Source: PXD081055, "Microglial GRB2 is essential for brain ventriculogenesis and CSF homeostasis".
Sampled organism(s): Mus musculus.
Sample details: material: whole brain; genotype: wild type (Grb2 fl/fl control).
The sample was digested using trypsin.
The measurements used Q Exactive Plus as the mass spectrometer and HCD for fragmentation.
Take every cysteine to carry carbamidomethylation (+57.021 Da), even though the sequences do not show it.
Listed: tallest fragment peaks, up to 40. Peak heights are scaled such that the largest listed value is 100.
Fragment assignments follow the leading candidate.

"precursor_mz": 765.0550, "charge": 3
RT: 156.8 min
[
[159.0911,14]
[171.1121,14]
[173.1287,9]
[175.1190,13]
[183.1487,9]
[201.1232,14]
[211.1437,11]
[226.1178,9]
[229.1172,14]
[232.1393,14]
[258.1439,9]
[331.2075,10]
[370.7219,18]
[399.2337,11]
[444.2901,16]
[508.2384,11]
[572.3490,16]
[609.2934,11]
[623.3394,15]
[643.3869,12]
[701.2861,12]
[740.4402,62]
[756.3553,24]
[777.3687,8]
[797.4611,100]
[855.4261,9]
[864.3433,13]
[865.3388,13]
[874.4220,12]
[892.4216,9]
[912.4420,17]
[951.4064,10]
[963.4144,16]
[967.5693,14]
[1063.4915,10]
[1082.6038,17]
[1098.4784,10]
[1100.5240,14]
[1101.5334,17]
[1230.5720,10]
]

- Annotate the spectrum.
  {"y1": 175.1190, "y2": 232.1393, "y3": 331.2075, "y4": 444.2901, "y5": 572.3490, "y6": 643.3869, "y7": 740.4402, "y7^2+": 370.7219, "y8": 797.4611, "y8^2+": 399.2337, "y10": 967.5693, "y11": 1082.6038, "b9": 951.4064, "b10": 1098.4784, "internal GL": 171.1121, "internal LD-CO": 201.1232, "internal GPA": 226.1178, "internal LD": 229.1172}

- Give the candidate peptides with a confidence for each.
  LASDSQFSDFLDGLGPAQLVGR
How sure: 0.99
Competing matches: -
Probably mixed in: WGEAGAEYVVESTGVFTTMEK [z=3] - y4 508.2384, y5 609.2934, b7 701.2861, y6 756.3553, y7 855.4261, y8 912.4420, b9 963.4144, y10 1100.5240